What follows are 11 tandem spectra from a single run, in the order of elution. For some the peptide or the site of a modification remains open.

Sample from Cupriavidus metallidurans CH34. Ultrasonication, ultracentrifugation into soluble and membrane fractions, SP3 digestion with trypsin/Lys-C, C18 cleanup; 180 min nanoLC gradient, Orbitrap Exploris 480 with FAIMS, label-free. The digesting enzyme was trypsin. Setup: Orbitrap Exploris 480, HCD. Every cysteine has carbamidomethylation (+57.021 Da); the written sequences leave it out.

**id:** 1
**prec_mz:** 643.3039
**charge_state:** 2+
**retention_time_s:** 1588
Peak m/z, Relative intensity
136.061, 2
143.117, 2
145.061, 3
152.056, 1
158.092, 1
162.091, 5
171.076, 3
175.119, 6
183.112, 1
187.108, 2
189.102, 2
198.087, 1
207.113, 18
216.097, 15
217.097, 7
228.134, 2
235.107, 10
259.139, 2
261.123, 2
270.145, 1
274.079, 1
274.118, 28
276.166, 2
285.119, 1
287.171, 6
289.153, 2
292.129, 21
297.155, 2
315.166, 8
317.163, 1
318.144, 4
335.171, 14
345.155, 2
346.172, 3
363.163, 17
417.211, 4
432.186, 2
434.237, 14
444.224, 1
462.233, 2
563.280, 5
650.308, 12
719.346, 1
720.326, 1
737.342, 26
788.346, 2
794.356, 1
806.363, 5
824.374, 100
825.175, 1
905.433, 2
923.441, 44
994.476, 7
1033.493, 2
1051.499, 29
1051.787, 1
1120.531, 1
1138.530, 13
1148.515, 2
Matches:
#1 FSGAVSSSEASTR (secure)
Share of listed intensity explained: 90%
From protein: Ribose-5-phosphate isomerase A (cbbI2, Q1LLK9)
Labelled peaks: internal-SG (145.061); y1-NH3 (158.092); y1 (175.119); internal-VS (187.108); internal-SGA-H2O (198.087); a2 (207.113); internal-SGA (216.097); b2-H2O (217.097); internal-GAV (228.134); b2 (235.107); y2-NH3 (259.139); b3-H2O (274.118); y2 (276.166); b3 (292.129); internal-SGAV (315.166); a4 (335.171); b4-H2O (345.155); y3-NH3 (346.172); b4 (363.163); y4-NH3 (417.211); y4 (434.237); b5-H2O (444.224); b5 (462.233); y5 (563.280); y6 (650.308); y7 (737.342); y8-H2O (806.363); y8 (824.374); y9-H2O (905.433); y9 (923.441); y10 (994.476); y11-H2O (1033.493); y11 (1051.499); y12 (1138.530)

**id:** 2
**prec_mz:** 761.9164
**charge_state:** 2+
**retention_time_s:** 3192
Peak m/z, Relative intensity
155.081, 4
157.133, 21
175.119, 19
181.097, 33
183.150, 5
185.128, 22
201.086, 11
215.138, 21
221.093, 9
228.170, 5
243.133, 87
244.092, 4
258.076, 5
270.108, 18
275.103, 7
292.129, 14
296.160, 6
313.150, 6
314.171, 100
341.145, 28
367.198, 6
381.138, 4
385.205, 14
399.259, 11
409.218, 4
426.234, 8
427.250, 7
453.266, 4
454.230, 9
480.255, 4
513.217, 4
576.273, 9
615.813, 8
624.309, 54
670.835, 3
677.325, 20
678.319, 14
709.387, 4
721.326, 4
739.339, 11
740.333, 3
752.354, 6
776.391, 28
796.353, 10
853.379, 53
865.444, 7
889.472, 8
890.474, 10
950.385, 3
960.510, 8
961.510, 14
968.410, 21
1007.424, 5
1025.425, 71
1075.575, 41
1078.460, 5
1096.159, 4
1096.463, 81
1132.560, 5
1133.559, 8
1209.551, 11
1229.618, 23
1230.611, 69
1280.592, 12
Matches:
#1 YGVKPILEQQGYK (probable)
Share of listed intensity explained: 8%
From protein: Lipoprotein (Rmet_4988, Q1LDC6)
Labelled peaks: b2 (221.093); y3 (367.198); y6 (752.354); y7 (865.444); y8-H2O (960.510); y8-NH3 (961.510); y9 (1075.575)
Further peaks fit a co-eluting peptide: YQPGDAIVTGATGDR [z=2] - y1 (175.119); b2 (292.129); y6 (576.273); y7 (677.325); y8 (776.391); y9 (889.472); y12 (1132.560); y13 (1229.618)

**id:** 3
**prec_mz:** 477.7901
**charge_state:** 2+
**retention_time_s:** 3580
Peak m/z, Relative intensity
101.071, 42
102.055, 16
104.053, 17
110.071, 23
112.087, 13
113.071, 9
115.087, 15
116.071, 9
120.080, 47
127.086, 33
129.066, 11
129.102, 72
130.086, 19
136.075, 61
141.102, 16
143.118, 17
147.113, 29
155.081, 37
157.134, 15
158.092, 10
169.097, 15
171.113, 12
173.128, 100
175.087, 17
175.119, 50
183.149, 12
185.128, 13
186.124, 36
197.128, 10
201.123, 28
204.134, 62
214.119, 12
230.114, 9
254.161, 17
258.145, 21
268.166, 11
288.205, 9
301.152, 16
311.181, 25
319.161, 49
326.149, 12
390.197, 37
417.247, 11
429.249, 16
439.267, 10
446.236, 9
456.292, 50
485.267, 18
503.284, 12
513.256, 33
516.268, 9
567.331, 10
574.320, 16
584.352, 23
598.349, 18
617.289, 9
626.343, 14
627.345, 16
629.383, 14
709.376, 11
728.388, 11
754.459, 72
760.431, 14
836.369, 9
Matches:
#1 SLGLQPIAR (secure)
Share of listed intensity explained: 29%
From protein: Acetyl-CoA acetyltransferase (atoB, Q1LS84)
Labelled peaks: Imm-Q (101.071); Imm-R-NH3 (112.087); y1-NH3 (158.092); a2 (173.128); y1 (175.119); b2 (201.123); b3 (258.145); y4-NH3 (439.267); y4 (456.292); y5-NH3 (567.331); y5 (584.352); y7 (754.459)

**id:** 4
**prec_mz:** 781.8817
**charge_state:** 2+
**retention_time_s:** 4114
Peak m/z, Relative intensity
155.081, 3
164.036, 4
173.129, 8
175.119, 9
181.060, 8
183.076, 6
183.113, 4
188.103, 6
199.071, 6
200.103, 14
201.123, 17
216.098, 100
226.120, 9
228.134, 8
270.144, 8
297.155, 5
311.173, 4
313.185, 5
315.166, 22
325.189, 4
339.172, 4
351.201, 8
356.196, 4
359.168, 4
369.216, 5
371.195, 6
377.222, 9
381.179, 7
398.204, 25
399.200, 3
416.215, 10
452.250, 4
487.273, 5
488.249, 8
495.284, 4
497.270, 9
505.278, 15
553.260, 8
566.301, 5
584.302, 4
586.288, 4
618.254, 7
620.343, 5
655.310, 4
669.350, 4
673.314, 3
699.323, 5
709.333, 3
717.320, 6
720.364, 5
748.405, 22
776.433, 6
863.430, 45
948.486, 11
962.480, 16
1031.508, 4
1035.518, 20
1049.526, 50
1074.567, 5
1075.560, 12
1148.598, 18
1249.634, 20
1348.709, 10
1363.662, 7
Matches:
#1 AQGGDVSGDAAAFGALR (probable)
Share of listed intensity explained: 11%
From protein: Hydroxyacylglutathione hydrolase (gloB, Q1LL91)
Labelled peaks: y1 (175.119); b2-NH3 (183.076); b2 (200.103); y8 (776.433); y10 (948.486); y11 (1035.518); y15 (1363.662)

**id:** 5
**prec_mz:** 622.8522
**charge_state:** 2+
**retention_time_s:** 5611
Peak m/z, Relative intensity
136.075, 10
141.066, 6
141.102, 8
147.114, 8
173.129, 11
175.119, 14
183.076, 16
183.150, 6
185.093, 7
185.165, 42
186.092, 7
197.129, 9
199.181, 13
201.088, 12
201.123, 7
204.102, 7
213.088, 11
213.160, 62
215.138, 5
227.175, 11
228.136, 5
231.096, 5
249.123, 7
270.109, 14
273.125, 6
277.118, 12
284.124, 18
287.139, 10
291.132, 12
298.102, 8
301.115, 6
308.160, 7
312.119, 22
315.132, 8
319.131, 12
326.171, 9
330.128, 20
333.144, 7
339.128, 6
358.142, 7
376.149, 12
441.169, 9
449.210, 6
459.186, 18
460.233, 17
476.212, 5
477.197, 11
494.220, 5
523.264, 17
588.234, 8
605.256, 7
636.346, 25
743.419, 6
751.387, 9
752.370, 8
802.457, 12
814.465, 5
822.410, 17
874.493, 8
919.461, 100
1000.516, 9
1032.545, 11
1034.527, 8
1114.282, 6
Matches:
#1 LVIPADLGYGAR (secure)
Share of listed intensity explained: 42%
From protein: Peptidyl-prolyl cis-trans isomerase (fbp, Q1LQ78)
Labelled peaks: Imm-Y (136.075); y1 (175.119); a2 (185.165); b2 (213.160); internal-PAD (284.124); y4-NH3 (449.210); y9²⁺ (460.233); y5 (523.264); y6 (636.346); y8 (822.410); y9 (919.461); y10 (1032.545)

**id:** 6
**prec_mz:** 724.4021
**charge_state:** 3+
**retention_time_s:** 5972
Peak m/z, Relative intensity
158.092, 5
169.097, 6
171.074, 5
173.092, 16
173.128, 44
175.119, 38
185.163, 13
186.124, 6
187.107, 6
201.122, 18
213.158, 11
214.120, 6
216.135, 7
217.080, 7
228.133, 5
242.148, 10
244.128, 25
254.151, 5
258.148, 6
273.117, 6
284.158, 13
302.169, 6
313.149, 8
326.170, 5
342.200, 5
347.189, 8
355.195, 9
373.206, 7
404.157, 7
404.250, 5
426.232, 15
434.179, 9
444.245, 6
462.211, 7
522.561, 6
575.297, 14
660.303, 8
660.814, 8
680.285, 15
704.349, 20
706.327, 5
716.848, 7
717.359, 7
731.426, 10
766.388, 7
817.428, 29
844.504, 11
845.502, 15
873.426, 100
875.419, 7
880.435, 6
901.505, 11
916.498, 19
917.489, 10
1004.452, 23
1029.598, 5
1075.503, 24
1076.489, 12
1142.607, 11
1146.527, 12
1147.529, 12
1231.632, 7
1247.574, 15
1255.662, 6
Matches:
#1 SKVQLQTTQGAIVIELDAEK (probable)
Share of listed intensity explained: 18%
From protein: Peptidyl-prolyl cis-trans isomerase (ppiB, Q1LPF8)
Labelled peaks: b2 (216.135); y2-H2O (258.148); y3 (347.189); b4-NH3 (426.232); y4 (462.211); y5 (575.297); y6 (704.349); y7 (817.428); y8 (916.498); y9 (1029.598); b11 (1142.607)

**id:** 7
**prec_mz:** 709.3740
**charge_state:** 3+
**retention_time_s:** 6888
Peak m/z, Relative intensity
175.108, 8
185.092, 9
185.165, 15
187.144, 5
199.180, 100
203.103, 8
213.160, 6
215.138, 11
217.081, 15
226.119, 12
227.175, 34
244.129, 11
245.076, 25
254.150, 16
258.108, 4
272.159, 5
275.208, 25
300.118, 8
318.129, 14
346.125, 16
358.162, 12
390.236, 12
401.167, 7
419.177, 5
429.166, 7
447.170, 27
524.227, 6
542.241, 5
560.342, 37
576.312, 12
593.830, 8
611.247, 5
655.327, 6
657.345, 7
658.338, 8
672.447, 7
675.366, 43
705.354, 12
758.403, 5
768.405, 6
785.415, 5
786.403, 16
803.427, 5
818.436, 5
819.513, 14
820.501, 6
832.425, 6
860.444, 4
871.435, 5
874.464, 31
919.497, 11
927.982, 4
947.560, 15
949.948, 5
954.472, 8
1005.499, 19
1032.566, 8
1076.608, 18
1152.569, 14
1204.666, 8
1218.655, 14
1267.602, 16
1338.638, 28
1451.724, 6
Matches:
#1 ASLIGDDVHSVLTLEGSVASR (probable)
Share of listed intensity explained: 11%
From protein: Argininosuccinate lyase (argH, Q1LJQ2)
Labelled peaks: b3-H2O (254.150); b3 (272.159); y6 (576.312); y7 (705.354); y15²⁺ (785.415); y8 (818.436); y17²⁺ (871.435); y9 (919.497); y18²⁺ (927.982); y10 (1032.566); y12 (1218.655)

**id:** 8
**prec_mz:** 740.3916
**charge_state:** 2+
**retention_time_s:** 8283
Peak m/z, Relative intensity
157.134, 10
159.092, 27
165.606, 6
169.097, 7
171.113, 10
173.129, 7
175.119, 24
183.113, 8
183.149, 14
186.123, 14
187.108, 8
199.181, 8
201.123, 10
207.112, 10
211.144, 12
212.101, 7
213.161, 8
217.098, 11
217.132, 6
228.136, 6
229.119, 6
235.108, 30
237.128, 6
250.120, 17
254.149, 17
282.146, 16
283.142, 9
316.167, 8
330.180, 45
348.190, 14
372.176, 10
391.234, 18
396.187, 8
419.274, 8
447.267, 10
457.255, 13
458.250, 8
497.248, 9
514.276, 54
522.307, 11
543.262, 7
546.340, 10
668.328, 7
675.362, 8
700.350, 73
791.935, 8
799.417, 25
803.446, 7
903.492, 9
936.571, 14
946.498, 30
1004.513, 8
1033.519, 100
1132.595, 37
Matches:
#1 FSIVSFVWGPGQR (secure)
Share of listed intensity explained: 66%
From protein: Cysteine dioxygenase type I (Rmet_2216, Q1LL81)
Labelled peaks: Imm-W (159.092); internal-VS-H2O (169.097); internal-SI-CO (173.129); y1 (175.119); internal-SI-H2O (183.113); internal-VS (187.108); internal-SI (201.123); a2 (207.112); internal-GPG (212.101); internal-IV (213.161); b2-H2O (217.098); b2 (235.108); internal-PGQ (283.142); b3-H2O (330.180); b3 (348.190); b4 (447.267); y4 (457.255); y5-NH3 (497.248); y5 (514.276); y6 (700.350); y7 (799.417); y8 (946.498); y9 (1033.519); y10 (1132.595)

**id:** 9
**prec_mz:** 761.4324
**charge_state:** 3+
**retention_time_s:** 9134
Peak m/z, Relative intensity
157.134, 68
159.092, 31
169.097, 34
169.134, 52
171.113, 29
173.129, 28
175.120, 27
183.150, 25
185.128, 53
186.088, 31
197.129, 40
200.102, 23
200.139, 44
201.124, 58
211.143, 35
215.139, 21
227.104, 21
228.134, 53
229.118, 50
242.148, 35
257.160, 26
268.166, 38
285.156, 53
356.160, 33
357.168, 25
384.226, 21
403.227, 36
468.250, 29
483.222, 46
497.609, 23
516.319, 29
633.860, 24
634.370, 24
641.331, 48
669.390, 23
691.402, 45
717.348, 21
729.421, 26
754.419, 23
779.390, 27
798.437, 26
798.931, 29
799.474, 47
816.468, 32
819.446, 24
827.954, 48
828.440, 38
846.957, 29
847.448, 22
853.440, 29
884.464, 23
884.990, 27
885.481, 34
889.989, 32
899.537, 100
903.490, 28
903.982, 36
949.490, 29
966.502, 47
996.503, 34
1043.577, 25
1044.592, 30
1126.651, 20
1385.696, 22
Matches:
#1 VEAGANVVVFGLGGIGLNVIQGAK (probable)
Share of listed intensity explained: 20%
From protein: S-(hydroxymethyl)glutathione dehydrogenase (frmA, Q1LDY0)
Labelled peaks: y2-H2O (200.139); a2 (201.124); b2 (229.118); y3-H2O (257.160); y4 (403.227); y5 (516.319); b7 (641.331); y7 (729.421); y9 (899.537); y12 (1126.651)

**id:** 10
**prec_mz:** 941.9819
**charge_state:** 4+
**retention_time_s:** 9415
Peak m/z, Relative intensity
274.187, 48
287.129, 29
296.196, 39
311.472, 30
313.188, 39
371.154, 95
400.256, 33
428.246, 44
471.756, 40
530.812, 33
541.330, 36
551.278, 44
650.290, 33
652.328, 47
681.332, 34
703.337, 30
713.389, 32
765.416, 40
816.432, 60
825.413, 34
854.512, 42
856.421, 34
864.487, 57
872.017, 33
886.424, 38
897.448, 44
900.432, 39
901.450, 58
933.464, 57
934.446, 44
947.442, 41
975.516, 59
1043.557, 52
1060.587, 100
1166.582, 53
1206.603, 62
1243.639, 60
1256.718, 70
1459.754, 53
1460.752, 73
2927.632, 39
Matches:
#1 ASVGLIIAEATQVSETAQGYTNTPGVYTPEQIAAWK (uncertain)
Labelled peaks: a5 (400.256); b5 (428.246); y8²⁺ (471.756); b6 (541.330); b9 (854.512); y9 (1043.557); y10 (1206.603); y13 (1459.754); y13 13C (1460.752)

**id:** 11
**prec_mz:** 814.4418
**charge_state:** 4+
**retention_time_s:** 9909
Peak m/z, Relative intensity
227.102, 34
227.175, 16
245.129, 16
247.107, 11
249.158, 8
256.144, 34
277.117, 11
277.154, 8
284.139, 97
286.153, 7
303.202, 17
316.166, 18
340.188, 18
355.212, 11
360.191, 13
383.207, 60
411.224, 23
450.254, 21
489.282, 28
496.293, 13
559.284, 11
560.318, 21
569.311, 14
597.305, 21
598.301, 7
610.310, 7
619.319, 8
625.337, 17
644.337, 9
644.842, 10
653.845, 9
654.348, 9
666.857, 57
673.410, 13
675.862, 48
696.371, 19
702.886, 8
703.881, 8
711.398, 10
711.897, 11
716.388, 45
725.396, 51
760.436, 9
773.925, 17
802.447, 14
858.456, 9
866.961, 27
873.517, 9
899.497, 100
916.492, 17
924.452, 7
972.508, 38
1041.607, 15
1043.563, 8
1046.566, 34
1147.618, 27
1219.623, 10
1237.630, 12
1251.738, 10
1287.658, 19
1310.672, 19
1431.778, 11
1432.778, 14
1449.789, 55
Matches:
#1 IVGQKPHIDFNTVPWVIYTFPEIAWVGK (secure)
Share of listed intensity explained: 77%
From protein: Dihydrolipoyl dehydrogenase (odhL, Q1LLP9)
Labelled peaks: internal-PE (227.102); internal-FP (245.129); internal-IY-CO (249.158); internal-PW-CO (256.144); internal-IY (277.154); internal-PW (284.139); internal-WV (286.153); y3 (303.202); internal-PEI (340.188); internal-VPW (383.207); internal-PEIA (411.224); y8²⁺ (450.254); y4 (489.282); internal-PWVI (496.293); y5 (560.318); internal-PEIAW (597.305); b11²⁺ (625.337); b12-H2O²⁺ (666.857); y6 (673.410); b12²⁺ (675.862); internal-PEIAWV (696.371); y12-NH3²⁺ (703.881); b13-H2O²⁺ (716.388); b13²⁺ (725.396); b7 (760.436); b14²⁺ (773.925); y7 (802.447); b15-NH3²⁺ (858.456); b15²⁺ (866.961); b8 (873.517); y8 (899.497); b16²⁺ (916.492); y9 (1046.566); y10 (1147.618); y11 (1310.672); b13-H2O (1431.778); b13-NH3 (1432.778); b13 (1449.789)